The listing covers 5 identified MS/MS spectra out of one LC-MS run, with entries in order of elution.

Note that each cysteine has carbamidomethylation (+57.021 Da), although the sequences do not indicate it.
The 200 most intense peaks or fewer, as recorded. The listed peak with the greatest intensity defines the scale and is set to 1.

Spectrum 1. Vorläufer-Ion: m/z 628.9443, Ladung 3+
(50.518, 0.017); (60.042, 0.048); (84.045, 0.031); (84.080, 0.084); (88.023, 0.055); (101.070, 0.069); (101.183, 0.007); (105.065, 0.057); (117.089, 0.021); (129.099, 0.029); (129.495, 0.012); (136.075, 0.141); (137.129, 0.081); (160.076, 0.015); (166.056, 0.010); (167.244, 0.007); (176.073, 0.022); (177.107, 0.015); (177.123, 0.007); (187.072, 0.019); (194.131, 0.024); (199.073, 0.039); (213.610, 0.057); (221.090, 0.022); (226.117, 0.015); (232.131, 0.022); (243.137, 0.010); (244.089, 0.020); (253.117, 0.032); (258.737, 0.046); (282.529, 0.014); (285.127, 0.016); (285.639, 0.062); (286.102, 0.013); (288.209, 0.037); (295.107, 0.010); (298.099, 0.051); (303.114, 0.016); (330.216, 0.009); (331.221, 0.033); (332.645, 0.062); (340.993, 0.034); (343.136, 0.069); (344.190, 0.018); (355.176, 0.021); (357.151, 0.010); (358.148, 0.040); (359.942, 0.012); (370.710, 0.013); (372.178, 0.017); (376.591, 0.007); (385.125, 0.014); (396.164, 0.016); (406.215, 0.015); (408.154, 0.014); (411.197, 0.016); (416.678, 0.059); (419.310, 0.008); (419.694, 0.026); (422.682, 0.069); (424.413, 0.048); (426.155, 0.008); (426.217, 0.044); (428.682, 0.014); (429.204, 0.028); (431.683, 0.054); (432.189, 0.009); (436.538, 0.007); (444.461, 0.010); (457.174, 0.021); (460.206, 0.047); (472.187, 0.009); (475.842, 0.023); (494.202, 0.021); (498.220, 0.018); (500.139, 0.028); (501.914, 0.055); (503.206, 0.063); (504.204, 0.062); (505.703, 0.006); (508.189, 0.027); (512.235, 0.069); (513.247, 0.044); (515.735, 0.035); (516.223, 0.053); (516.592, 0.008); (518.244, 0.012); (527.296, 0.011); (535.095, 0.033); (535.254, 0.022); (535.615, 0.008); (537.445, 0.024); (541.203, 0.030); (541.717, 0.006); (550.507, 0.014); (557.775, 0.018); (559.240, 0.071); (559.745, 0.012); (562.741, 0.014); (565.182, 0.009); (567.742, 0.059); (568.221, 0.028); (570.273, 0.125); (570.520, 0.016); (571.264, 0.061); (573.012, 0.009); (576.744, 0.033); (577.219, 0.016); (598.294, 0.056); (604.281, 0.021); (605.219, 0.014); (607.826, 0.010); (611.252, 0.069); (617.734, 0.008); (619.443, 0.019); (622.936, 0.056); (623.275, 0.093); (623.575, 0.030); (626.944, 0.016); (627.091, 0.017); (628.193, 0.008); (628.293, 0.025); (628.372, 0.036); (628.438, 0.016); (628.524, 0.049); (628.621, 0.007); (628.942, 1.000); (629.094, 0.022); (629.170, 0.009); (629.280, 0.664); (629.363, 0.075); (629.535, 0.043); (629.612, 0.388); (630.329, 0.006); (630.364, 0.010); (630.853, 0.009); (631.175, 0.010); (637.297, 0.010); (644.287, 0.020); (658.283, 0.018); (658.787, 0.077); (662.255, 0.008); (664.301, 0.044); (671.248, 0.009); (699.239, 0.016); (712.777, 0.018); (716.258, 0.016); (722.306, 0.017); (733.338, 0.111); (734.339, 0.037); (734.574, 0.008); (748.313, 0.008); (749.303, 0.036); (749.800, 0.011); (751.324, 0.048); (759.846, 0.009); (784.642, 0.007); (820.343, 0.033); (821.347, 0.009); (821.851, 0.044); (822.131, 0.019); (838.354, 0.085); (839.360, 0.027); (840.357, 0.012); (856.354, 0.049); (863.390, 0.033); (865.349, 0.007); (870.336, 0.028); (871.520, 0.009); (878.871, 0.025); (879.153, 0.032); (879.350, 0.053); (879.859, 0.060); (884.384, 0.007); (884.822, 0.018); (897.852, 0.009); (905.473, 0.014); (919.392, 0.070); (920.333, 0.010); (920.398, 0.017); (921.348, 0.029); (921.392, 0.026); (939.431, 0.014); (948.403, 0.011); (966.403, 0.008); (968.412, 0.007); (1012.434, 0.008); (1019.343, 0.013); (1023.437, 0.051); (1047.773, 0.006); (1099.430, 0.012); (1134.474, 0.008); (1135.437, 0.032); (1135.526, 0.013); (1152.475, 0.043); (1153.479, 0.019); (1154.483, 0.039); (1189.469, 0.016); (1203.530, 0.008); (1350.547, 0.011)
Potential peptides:
* KNEYESSQGEHGSGYGR (secure)
Molecular formula: C77H113N25O31
Precursor error: +4.0 ppm
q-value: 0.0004
Annotated peaks: 733.34 (y7); 919.39 (y9); 460.21 (y9²⁺); 1134.47 (y11); 567.74 (y11²⁺); 1350.55 (y13); 821.85 (y15²⁺); 878.87 (y16²⁺); 535.25 (b4); 664.30 (b5); 332.65 (b5²⁺); 751.32 (b6); 838.35 (b7); 966.40 (b8); 1023.44 (b9); 1152.48 (b10); 576.74 (b10²⁺); 422.68 (y8-H2O²⁺); 559.24 (y11-NH3²⁺); 1203.53 (y12-H2O); 748.31 (y14-H2O²⁺); 870.34 (y16-NH3²⁺); 226.12 (b2-NH3); 820.34 (b7-H2O); 948.40 (b8-H2O); 1135.44 (b10-NH3); 568.22 (b10-NH3²⁺); 344.19 (a3); 622.94 (precursor-H2O³⁺); 623.28 (precursor-NH3³⁺); 628.94 (precursor³⁺); 84.05 (E-H2O immonium); 84.08 (K-NH3 immonium); 101.07 (Q immonium); 136.08 (Y immonium); 559.75 (y11-NH3²⁺+i); 629.28 (precursor³⁺+i); 629.61 (precursor³⁺+2i); 734.34 (y7+i); 821.35 (b7-H2O+i); 839.36 (b7+i); 840.36 (b7+2i); 920.40 (y9+i); 1153.48 (b10+i)

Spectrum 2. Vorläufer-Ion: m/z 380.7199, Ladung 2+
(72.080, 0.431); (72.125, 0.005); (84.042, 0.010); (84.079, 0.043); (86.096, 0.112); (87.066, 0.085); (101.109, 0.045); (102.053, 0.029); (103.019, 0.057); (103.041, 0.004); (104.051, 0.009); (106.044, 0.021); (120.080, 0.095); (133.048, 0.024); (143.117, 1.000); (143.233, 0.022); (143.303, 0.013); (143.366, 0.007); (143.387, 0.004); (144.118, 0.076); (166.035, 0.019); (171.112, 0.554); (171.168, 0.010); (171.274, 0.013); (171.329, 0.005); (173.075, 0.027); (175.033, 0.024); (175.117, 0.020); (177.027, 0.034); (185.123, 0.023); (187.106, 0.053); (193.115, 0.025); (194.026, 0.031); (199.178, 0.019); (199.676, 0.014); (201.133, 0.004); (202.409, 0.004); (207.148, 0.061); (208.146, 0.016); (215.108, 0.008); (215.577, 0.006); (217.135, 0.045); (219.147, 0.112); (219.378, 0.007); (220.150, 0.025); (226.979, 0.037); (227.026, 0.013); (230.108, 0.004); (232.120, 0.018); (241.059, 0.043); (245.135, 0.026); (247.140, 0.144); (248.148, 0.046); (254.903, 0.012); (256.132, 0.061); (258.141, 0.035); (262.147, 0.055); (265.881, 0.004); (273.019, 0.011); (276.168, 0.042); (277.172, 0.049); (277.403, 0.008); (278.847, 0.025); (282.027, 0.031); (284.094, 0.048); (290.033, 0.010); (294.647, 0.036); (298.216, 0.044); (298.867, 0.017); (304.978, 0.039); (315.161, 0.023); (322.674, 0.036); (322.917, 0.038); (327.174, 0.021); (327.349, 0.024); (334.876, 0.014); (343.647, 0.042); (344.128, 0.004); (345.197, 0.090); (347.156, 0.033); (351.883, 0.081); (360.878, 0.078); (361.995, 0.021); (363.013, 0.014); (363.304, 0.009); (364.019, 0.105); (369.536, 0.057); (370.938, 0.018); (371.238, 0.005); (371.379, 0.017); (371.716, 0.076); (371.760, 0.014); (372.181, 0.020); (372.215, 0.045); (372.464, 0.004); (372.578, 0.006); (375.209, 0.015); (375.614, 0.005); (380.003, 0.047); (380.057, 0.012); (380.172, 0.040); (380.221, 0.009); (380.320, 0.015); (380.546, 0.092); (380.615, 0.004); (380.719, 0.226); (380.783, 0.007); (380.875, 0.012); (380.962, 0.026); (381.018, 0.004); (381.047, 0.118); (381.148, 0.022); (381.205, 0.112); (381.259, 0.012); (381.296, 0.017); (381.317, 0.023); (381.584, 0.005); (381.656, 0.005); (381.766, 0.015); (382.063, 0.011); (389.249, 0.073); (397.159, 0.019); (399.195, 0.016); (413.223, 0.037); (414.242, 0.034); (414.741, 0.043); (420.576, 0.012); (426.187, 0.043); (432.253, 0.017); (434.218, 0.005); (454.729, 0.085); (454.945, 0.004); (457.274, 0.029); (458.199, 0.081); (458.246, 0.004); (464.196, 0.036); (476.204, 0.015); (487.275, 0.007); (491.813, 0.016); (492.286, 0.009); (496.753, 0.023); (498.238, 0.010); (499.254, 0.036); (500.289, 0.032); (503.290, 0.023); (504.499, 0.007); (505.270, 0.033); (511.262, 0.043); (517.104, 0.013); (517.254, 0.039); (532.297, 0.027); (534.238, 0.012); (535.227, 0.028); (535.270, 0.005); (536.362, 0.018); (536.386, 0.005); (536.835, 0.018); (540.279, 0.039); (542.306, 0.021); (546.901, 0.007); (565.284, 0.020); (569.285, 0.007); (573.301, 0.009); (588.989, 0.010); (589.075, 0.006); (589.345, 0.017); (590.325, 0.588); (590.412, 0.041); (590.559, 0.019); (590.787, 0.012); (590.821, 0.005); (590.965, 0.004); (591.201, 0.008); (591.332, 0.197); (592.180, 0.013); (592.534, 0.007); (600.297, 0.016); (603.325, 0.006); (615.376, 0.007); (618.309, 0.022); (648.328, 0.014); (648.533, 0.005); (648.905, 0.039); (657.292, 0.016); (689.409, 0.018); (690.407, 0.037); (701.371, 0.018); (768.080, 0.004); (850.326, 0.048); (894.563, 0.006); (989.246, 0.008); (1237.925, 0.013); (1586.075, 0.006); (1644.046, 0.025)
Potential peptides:
* AVSNLTR (secure)
Molecular formula: C31H57N11O11
Precursor error: +1.8 ppm
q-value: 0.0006
Annotated peaks: 175.12 (y1); 276.17 (y2); 389.25 (y3); 503.29 (y4); 590.33 (y5); 345.20 (y6²⁺); 171.11 (b2); 258.14 (b3); 372.18 (b4); 371.24 (y3-H2O); 573.30 (y5-NH3); 569.29 (b6-NH3); 143.12 (a2); 371.72 (precursor-H2O²⁺); 380.72 (precursor²⁺); 187.11 (int(VS)); 72.08 (V immonium); 86.10 (L/I immonium); 372.22 (precursor-H2O²⁺+i)

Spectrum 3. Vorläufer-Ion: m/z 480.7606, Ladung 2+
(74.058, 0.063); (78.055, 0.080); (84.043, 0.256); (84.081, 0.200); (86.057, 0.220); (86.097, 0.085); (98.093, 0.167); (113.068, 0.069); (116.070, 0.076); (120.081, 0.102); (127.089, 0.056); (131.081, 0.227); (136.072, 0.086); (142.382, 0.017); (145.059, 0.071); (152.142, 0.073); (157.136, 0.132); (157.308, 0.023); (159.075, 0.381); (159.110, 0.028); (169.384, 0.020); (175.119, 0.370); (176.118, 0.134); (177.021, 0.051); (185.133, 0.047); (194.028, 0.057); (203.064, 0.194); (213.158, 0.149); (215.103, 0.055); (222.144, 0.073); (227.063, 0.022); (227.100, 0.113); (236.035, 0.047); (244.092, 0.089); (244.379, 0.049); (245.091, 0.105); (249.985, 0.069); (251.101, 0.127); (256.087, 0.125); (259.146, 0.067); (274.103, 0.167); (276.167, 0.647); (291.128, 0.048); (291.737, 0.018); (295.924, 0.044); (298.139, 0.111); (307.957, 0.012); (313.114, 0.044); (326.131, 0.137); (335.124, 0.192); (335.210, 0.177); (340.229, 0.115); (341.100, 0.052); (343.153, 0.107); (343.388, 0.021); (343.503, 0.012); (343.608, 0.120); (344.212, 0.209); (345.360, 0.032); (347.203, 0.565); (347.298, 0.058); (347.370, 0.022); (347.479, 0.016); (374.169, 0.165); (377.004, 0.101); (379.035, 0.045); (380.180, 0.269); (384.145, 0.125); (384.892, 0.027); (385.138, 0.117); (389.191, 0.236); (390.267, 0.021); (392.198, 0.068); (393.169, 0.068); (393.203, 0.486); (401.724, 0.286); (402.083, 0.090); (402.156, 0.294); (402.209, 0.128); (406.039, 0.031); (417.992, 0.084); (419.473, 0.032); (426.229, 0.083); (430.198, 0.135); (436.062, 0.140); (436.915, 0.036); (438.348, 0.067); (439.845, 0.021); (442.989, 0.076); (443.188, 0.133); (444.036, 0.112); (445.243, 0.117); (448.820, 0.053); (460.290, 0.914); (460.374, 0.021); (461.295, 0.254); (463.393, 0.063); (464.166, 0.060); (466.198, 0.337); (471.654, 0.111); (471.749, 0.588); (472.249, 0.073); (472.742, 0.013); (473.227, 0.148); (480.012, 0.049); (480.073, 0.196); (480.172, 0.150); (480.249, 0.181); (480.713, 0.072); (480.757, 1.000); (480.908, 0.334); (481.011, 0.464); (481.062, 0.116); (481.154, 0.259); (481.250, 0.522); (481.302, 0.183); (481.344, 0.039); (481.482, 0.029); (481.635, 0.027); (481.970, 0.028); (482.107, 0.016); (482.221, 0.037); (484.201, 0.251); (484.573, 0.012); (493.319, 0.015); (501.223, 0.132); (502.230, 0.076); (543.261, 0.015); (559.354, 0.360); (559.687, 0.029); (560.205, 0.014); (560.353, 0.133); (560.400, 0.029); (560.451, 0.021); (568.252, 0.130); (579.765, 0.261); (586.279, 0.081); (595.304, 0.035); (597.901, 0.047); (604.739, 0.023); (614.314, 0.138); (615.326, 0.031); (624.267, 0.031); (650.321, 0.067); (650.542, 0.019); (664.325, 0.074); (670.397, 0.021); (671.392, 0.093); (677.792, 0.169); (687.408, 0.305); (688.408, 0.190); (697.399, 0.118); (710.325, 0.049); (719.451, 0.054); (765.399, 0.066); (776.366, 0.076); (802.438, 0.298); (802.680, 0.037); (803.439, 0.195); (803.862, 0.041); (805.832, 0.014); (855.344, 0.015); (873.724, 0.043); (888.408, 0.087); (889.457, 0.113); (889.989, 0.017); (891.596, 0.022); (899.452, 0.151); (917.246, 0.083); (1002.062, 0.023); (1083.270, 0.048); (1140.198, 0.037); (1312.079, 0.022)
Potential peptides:
* ASDQVLATR (secure)
Molecular formula: C39H69N13O15
Precursor error: +3.2 ppm
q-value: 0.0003
Annotated peaks: 175.12 (y1); 276.17 (y2); 347.20 (y3); 460.29 (y4); 559.35 (y5); 687.41 (y6); 344.21 (y6²⁺); 802.44 (y7); 401.72 (y7²⁺); 889.46 (y8); 445.24 (y8²⁺); 159.08 (b2); 274.10 (b3); 402.16 (b4); 501.22 (b5); 614.31 (b6); 670.40 (y6-NH3); 335.21 (y6-H2O²⁺); 393.20 (y7-NH3²⁺); 384.15 (b4-H2O); 385.14 (b4-NH3); 484.20 (b5-NH3); 131.08 (a2); 374.17 (a4); 471.75 (precursor-H2O²⁺); 480.76 (precursor²⁺); 203.06 (int(SD)); 213.16 (int(VL)); 244.09 (int(DQ)); 84.04 (Q-NH3 immonium); 86.10 (L/I immonium); 461.30 (y4+i); 472.25 (precursor-H2O²⁺+i); 502.23 (b5+i); 560.35 (y5+i); 688.41 (y6+i); 803.44 (y7+i)

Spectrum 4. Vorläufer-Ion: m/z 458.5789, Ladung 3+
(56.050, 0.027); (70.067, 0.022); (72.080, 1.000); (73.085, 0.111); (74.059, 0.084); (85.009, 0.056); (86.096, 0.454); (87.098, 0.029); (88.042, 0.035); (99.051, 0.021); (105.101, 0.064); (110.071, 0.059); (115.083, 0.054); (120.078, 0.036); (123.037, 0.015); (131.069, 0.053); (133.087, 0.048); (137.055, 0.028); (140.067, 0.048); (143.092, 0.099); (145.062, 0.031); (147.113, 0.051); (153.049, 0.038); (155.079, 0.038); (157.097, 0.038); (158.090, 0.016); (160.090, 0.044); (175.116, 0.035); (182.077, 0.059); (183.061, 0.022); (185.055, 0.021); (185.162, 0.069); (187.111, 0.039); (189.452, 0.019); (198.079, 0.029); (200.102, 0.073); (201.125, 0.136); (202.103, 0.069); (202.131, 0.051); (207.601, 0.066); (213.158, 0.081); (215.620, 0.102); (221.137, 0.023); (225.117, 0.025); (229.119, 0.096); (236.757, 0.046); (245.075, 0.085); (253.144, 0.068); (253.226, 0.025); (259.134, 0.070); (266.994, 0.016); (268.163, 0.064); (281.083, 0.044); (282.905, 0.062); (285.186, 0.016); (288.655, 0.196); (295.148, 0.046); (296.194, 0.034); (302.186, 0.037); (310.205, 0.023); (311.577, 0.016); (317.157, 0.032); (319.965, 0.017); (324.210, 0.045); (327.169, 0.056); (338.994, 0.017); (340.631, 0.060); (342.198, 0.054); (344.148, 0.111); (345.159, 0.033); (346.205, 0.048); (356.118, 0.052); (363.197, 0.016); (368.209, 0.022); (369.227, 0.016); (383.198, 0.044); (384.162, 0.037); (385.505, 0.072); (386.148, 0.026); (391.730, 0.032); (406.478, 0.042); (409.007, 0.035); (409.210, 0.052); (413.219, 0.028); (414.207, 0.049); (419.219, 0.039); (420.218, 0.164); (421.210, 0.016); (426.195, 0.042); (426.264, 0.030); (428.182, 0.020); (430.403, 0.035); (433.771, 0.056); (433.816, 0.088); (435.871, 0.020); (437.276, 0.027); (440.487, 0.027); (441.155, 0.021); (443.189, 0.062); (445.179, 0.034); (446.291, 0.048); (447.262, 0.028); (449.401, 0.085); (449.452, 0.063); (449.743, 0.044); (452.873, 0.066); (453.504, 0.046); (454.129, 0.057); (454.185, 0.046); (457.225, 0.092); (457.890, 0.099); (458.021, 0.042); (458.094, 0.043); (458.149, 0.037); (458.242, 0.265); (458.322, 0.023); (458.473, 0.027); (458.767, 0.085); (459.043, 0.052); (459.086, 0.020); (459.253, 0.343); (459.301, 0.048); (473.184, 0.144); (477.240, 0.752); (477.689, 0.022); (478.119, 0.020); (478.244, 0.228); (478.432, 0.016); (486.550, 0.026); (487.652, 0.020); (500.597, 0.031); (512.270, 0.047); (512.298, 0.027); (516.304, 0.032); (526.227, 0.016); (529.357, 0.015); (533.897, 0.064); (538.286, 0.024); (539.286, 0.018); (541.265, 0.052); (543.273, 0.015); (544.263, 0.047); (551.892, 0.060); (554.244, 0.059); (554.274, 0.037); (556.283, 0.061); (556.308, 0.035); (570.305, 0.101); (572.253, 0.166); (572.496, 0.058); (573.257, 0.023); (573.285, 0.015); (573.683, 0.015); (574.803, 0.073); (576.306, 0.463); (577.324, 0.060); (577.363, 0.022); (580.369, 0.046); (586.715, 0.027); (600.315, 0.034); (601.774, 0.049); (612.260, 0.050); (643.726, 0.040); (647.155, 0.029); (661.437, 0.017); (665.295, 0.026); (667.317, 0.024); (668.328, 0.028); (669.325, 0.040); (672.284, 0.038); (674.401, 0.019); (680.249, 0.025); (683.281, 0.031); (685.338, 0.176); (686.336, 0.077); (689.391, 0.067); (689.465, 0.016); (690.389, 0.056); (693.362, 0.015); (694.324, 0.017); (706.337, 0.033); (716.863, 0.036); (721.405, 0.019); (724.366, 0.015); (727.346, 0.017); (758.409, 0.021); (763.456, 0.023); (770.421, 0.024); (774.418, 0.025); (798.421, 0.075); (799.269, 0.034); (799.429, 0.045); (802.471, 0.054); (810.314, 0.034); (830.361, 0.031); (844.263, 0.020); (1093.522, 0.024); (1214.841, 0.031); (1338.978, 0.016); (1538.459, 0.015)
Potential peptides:
* DLDEVILVGGSTR (secure)
Molecular formula: C58H100N16O22
Precursor error: -3.6 ppm
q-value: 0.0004
Annotated peaks: 175.12 (y1); 363.20 (y3); 420.22 (y4); 477.24 (y5); 576.31 (y6); 288.66 (y6²⁺); 689.39 (y7); 802.47 (y8); 229.12 (b2); 344.15 (b3); 473.18 (b4); 572.25 (b5); 685.34 (b6); 798.42 (b7); 158.09 (y1-NH3); 259.13 (y2-NH3); 202.10 (y4-NH3²⁺); 554.24 (b5-H2O); 667.32 (b6-H2O); 201.13 (a2); 544.26 (a5); 770.42 (a7); 157.10 (int(VG)); 185.16 (int(VI-CO)); 213.16 (int(VI)); 245.08 (int(DE)); 342.20 (int(EVI)); 457.23 (int(LDEV)); 72.08 (V immonium); 74.06 (T immonium); 86.10 (L/I immonium); 73.09 (V immonium+i); 87.10 (L/I immonium+i); 478.24 (y5+i); 573.26 (b5+i); 686.34 (b6+i); 690.39 (y7+i); 799.43 (b7+i)

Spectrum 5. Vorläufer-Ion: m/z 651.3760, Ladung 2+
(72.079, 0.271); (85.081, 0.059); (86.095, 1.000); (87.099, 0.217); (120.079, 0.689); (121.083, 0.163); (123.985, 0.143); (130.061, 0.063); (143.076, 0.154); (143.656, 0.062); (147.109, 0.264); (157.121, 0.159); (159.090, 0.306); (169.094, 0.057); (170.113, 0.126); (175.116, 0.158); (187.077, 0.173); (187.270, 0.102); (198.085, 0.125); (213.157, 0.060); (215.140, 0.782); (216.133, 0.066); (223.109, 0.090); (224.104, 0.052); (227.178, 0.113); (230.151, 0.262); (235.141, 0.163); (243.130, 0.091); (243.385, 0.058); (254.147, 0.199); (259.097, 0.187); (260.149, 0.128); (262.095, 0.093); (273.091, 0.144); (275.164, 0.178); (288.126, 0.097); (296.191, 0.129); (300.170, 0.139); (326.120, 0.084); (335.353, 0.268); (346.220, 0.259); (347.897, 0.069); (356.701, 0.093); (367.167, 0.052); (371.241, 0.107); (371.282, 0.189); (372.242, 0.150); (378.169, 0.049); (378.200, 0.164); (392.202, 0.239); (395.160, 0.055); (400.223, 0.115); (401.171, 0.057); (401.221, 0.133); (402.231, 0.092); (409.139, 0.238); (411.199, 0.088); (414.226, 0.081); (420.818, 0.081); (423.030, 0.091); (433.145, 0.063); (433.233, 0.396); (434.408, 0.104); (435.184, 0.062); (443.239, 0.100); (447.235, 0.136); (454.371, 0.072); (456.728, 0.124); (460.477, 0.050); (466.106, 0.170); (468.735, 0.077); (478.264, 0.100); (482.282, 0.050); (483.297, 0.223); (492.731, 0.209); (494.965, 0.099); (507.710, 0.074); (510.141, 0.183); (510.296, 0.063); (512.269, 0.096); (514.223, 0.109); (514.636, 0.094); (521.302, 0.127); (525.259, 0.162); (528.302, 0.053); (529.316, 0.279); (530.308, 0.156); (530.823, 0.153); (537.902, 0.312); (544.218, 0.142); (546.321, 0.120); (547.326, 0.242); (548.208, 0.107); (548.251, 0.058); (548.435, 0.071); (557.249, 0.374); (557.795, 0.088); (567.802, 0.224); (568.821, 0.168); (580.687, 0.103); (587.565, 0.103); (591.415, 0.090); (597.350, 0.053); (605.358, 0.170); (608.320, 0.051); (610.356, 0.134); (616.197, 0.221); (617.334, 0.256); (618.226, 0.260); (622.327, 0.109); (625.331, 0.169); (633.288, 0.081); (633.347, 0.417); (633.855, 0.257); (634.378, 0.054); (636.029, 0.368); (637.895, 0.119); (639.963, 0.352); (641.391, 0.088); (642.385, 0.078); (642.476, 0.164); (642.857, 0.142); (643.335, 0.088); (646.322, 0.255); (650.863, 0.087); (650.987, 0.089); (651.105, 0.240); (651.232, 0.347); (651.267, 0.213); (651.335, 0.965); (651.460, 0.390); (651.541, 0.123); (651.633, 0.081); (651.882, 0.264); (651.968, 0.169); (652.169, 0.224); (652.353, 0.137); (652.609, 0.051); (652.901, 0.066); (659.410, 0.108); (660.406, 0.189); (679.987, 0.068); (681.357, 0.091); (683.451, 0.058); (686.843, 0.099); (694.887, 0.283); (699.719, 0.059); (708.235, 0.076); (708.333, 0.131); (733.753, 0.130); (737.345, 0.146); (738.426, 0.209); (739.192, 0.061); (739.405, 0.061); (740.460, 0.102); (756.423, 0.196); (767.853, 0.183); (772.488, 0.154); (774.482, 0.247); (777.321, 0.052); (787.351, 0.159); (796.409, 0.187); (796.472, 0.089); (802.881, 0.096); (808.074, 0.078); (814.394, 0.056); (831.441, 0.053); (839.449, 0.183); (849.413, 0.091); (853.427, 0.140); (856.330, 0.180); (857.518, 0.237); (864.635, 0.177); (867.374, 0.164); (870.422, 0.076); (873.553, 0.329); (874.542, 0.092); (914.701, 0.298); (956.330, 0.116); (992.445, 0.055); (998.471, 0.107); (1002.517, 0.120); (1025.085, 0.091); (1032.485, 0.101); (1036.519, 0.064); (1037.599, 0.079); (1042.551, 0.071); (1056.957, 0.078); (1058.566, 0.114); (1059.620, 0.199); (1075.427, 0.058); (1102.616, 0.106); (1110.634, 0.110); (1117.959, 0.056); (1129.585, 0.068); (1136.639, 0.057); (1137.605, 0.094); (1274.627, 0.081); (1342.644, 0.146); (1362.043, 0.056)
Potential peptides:
* ELWTLLLSAQK (secure)
Molecular formula: C61H100N14O17
Precursor error: -1.3 ppm
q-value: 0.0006
Annotated peaks: 433.23 (y4); 546.32 (y5); 659.41 (y6); 772.49 (y7); 873.55 (y8); 1059.62 (y9); 530.31 (y9²⁺); 243.13 (b2); 643.34 (b5); 756.42 (b6); 528.30 (y5-H2O); 641.39 (y6-H2O); 642.39 (y6-NH3); 521.30 (y9-H2O²⁺); 411.20 (b3-H2O); 625.33 (b5-H2O); 738.43 (b6-H2O); 1137.61 (b10-H2O); 215.14 (a2); 401.22 (a3); 642.86 (precursor-NH3²⁺); 86.10 (L/I immonium); 159.09 (W immonium); 87.10 (L/I immonium+i)

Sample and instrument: Species: Morus alba. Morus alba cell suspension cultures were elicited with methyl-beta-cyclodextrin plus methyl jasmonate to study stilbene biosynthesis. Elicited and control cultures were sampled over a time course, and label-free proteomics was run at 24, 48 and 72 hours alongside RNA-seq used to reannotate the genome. Sample conditions: material: suspension culture cells; extract: total protein, phenol extraction, tryptic digest. The proteins were cleaved with trypsin. These are CID spectra acquired on 6550 iFunnel Q-TOF LC/MS.